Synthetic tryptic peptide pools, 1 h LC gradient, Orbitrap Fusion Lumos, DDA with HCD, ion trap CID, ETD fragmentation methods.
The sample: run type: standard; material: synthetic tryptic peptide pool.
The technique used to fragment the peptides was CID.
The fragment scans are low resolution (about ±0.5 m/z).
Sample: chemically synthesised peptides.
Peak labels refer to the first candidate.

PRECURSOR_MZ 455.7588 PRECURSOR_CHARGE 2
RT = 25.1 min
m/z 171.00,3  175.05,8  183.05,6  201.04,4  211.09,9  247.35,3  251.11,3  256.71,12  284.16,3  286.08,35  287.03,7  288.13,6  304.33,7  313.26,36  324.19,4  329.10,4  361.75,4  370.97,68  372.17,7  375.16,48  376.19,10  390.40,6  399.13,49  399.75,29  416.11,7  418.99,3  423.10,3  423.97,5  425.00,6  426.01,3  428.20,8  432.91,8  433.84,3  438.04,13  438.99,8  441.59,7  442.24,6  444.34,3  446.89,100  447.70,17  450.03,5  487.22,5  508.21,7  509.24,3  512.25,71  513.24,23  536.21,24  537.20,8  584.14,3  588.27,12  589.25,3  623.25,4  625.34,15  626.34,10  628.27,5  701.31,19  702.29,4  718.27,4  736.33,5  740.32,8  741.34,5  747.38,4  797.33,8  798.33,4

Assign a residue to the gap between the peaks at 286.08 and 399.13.
The residue matching the gap of 113.05 is leucine or isoleucine (L/I), residue mass 113.08.

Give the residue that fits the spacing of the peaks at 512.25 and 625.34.
With a residue mass of 113.08, leucine or isoleucine (L/I) matches the gap of 113.09.

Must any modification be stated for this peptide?
No.

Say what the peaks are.
171.00: b_2; 175.05: y_1; 256.71: y_4^2+; 286.08: b_3; 288.13: y_2; 313.26: y_5^2+; 370.97: y_6^2+; 375.16: y_3; 376.19: y_3 iso1; 399.13: b_4; 446.89: precursor-H2O^2+; 508.21: a_5; 512.25: y_4; 513.24: y_4 iso1; 536.21: b_5; 537.20: b_5 iso1; 623.25: b_6; 625.34: y_5; 718.27: b_7-H2O; 736.33: b_7; 740.32: y_6; 797.33: y_7; 798.33: y_7 iso1

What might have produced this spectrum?
  LGDIHSIR | very high, 99%